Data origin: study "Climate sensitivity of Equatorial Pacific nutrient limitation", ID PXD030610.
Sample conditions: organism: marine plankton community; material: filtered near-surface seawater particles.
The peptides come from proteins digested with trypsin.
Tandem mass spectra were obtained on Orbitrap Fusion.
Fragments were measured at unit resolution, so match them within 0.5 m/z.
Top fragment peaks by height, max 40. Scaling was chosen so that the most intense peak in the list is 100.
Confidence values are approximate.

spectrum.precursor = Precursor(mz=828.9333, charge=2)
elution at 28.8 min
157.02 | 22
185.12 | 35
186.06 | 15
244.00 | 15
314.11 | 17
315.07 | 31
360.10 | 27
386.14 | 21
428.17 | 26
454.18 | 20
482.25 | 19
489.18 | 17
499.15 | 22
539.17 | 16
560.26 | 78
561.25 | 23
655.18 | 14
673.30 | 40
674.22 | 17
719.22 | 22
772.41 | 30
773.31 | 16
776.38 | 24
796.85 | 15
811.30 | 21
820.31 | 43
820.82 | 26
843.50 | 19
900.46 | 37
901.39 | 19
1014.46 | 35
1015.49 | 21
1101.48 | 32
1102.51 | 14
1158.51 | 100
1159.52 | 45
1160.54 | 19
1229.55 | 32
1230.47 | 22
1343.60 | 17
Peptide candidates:
#1 IAENAGSNGAVIAENVK (99%)
Chemical formula: C69H117N21O26 | Calculated monoisotopic mass: 1655.8479 Da | Precursor error: +2.5 ppm | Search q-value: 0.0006
Annotated peaks:
y3 +NVK 360.10
y4 +E 489.18
y5 +A 560.26
y6 +I 673.30
y7 +V 772.41
y8 +A 843.50
y9 +G 900.46
y10 +N 1014.46
y11 +S 1101.48
y12 +G 1158.51
y13 +A 1229.55
y14 +N 1343.60
b2 +IA 185.12
b3 +E 314.11
b4 +N 428.17
b5 +A 499.15
b5-NH3 482.25
b6-NH3 539.17
a2 157.02
parent-H2O 2+ 820.31
parent-NH3 2+ 820.82
y5 M+1 561.25
y6 M+1 674.22
y7 M+1 773.31
y9 M+1 901.39
y10 M+1 1015.49
y11 M+1 1102.51
y12 M+1 1159.52
y13 M+1 1230.47